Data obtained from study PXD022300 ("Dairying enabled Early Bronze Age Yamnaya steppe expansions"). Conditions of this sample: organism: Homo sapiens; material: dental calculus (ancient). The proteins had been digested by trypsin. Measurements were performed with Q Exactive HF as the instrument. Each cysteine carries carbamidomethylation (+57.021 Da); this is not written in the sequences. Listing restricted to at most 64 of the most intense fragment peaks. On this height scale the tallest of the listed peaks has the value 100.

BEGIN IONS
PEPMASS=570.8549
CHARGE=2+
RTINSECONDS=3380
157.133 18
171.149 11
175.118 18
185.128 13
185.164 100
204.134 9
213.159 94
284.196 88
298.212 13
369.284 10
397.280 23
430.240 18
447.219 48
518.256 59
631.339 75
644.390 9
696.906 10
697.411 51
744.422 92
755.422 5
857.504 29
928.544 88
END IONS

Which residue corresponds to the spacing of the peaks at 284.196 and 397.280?
Here the gap is 113.084, a match for leucine or isoleucine (L/I) with its residue mass of 113.084.

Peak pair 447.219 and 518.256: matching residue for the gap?
The residue mass of alanine (A) is 71.037, which matches the gap of 71.037.

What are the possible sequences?
VLAIILAGGEGK
ID confidence: 99%

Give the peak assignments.
185.16 (a2); 213.16 (b2); 744.42 (y8); 928.54 (y10); 284.20 (b3); 631.34 (y7); 518.26 (y6); 447.22 (y5); 857.50 (y9); 397.28 (b4); 157.13 (internal-LA-28); 298.21 (internal-LAI); 185.13 (internal-LA); 369.28 (a4); 204.13 (y2)

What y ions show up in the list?
y2, y5, y6, y7, y8, y9 and y10.